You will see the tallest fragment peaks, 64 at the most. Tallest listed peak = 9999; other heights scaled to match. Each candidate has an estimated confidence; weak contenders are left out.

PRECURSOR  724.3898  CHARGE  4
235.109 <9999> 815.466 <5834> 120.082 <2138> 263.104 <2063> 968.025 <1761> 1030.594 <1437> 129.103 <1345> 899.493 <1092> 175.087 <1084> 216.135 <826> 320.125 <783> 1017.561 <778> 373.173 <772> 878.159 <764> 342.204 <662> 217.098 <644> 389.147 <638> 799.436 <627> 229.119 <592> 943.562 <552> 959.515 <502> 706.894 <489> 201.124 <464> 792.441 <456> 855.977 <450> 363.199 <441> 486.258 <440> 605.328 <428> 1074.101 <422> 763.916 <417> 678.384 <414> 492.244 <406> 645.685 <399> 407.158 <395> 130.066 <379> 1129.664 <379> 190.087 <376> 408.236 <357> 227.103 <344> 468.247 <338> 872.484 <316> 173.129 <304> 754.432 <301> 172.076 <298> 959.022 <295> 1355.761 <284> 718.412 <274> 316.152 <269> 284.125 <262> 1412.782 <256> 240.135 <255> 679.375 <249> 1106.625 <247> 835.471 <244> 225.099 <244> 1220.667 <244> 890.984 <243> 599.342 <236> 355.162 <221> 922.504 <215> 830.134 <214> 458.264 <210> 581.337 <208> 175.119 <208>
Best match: DFGSIDILVHSLANGPEVSKPLLETSR
Estimated confidence: firm
Next best: none
Molecular formula: C128H208N34O42 | Precursor error: +4.0 ppm | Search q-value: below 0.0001 | Neutral mass: 2893.530 Da
Assignments:
ion	m/z
immonium F	120.082
int(SI-CO)	173.129
y1	175.119
int(SI)	201.124
int(SK)	216.135
int(HS)	225.099
int(PE)	227.103
int(ID)	229.119
a2	235.109
b2	263.104
int(GPE)	284.125
int(SID)	316.152
b3	320.125
int(IDI)	342.204
y3	363.199
int(GSID)	373.173
b4-H2O	389.147
b4	407.158
y7++	408.236
y4	492.244
y5	605.328
y18+++	645.685
y12++	678.384
y13++	706.894
y6	718.412
y14++	763.916
y22+++	792.441
y15++	799.436
y7	815.466
y23+++	830.134
y16++	855.977
y25+++	878.159
y17-NH3++	890.984
y17++	899.493
y8	943.562
y18-H2O++	959.022
y18-NH3++	959.515
y18++	968.025
y19++	1017.561
y9	1030.594
y20++	1074.101
y10	1129.664
y12	1355.761
y13	1412.782

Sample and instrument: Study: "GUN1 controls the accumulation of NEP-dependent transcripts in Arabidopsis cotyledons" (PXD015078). In terms of species, the sample is from Arabidopsis thaliana. Proteolysis was carried out with trypsin. Data were collected on Q Exactive.